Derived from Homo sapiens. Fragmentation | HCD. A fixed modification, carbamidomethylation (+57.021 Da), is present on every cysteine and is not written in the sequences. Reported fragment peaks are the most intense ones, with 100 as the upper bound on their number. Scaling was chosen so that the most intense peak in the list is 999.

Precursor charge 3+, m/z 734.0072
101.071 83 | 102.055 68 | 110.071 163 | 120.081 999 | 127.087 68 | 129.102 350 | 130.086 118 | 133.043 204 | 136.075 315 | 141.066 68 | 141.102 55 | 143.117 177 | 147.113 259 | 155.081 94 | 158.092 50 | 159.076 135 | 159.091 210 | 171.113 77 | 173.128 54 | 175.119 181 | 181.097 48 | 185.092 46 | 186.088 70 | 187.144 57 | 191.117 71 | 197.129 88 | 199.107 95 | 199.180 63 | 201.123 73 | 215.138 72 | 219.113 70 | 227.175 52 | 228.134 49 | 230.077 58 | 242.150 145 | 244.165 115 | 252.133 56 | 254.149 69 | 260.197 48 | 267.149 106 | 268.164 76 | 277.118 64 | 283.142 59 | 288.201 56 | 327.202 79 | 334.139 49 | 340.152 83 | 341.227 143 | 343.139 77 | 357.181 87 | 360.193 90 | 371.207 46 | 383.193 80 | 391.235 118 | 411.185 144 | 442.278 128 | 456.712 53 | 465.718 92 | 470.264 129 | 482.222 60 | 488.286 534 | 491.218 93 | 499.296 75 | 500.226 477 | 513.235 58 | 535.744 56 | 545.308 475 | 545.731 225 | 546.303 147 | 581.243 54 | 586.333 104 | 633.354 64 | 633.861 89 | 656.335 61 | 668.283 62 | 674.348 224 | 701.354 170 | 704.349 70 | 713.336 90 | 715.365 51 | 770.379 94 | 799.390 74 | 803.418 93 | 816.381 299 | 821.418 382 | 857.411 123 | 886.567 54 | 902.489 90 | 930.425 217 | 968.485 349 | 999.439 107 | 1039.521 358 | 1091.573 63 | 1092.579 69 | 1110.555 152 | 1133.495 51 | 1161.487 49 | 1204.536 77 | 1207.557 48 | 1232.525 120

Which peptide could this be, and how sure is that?
RLATGSDDNCAAFFEGPPFK
ID confidence: 99%
Not ruled out: -

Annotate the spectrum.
{"147.113": "y1", "391.235": "y3", "488.286": "y4", "545.308": "y5", "674.348": "y6", "821.418": "y7", "968.485": "y8", "1039.521": "y9", "1110.555": "y10", "341.227": "b3", "442.278": "b4", "499.296": "b5", "586.333": "b6", "701.354": "b7", "816.381": "b8", "930.425": "b9", "465.718": "b9^2+", "545.731": "b10^2+", "1161.487": "b11", "581.243": "b11^2+", "1232.525": "b12", "129.102": "y1-H2O", "130.086": "y1-NH3", "656.335": "y6-H2O", "803.418": "y7-H2O", "127.087": "b2-NH3^2+", "456.712": "b9-H2O^2+", "1133.495": "a11", "1204.536": "a12", "141.066": "int TG-H2O", "155.081": "int GP", "159.076": "int TG", "191.117": "int AF-CO", "219.113": "int AF", "230.077": "int DN", "252.133": "int GPP", "277.118": "int FE", "334.139": "int FEG", "102.055": "immonium E", "120.081": "immonium F", "133.043": "immonium C(cam)"}